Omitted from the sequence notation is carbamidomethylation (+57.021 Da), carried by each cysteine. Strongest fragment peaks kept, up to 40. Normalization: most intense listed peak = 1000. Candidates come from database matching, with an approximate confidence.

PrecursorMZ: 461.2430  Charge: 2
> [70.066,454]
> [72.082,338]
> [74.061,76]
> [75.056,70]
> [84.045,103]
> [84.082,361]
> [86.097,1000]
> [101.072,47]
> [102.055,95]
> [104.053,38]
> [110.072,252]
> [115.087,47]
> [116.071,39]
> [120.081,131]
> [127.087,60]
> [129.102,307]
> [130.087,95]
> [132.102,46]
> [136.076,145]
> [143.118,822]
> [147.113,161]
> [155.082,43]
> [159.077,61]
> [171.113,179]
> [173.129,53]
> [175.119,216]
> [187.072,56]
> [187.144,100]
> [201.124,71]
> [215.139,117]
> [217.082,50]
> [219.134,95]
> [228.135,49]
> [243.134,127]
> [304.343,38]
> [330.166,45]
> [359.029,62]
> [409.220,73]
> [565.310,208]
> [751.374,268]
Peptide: GIGEGVAYR
Est. probability: 95%
Could also be: n/a
Modified residues: none
Elemental formula: C40H64N12O13
Error: -0.1 ppm
Explained intensity: 55%
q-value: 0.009
Measured neutral mass: 920.471 Da
Residues the ladder does not order: G1-I2, G5-V6, A7-Y8
Fragment assignments: immonium L/I 86.10, a2 143.12, immonium V 72.08, y7 751.37, y1 175.12, y5 565.31, b2 171.11, immonium Y 136.08, immonium E-H2O 84.05, immonium E 102.06, y3 409.22, internal-GE-CO 159.08, internal-GE 187.07, b3 228.14

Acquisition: Proteins were subjected to digestion with trypsin. These spectra were measured on Q Exactive.